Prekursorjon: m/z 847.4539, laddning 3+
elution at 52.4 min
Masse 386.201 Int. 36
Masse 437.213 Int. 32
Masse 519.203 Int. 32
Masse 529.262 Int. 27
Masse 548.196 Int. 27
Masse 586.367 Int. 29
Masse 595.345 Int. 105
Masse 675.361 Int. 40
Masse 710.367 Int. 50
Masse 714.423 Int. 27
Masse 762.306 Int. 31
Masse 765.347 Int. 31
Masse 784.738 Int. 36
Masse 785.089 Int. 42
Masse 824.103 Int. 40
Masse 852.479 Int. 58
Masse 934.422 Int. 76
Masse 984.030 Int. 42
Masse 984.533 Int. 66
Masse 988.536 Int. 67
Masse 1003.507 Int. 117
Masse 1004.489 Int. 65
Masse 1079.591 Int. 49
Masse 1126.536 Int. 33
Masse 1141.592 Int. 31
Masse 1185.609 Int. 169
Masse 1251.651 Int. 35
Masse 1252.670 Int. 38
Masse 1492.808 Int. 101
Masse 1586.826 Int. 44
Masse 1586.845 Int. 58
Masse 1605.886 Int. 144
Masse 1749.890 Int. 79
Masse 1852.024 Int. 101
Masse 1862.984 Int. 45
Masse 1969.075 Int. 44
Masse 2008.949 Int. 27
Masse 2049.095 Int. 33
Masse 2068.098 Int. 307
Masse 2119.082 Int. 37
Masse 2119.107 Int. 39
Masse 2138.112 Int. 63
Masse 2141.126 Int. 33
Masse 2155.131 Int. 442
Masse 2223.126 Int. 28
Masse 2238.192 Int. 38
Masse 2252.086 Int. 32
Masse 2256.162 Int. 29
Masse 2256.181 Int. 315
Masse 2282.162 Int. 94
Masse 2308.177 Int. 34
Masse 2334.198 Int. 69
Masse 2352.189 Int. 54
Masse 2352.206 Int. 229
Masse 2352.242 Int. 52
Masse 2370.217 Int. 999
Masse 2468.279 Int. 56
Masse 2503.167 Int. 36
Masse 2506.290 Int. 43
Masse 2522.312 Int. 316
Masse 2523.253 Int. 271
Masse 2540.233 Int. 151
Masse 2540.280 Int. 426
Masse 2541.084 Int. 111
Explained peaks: 595.345: y5; 710.367: y6; 1251.651: y11; 1492.808: y13; 1605.886: y14; 1852.024: y16; 984.030: y17++; 2068.098: y18; 2155.131: y19; 2256.181: y20; 2370.217: y21; 1185.609: y21++; 386.201: b4; 2138.112: y19-NH3; 2352.206: y21-H2O; 984.533: y17++ isotope
Likeliest peptide: AVNTSTDFVIQLDNAIKN[Deamidated]SYVVK - 0.95
Mods: deamidation on N18
Formula: C113H182N28O38
Error: +9.0 ppm
Explained intensity: 50%
Backbone bonds with an ion: 11 of 22
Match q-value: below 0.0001
Observed mass: 2539.340 Da
Stretches of unproven order: A1-V2, F8-V9, Q11-L12, D13-K17, S19-K23

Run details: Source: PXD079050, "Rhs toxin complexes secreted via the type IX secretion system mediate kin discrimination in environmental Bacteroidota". The material is from Chryseobacterium nematophagum. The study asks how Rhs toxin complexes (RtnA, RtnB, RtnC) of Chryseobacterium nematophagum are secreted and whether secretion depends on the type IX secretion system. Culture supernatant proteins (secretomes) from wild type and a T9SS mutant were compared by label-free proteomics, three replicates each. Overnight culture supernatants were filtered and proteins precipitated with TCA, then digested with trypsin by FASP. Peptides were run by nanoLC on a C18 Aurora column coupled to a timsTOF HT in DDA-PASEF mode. Experimental condition: material: culture supernatant (secreted proteins); genotype: wild type; time: overnight culture; extract: TCA precipitation. The digest was prepared with trypsin. The measurements were made on timsTOF HT.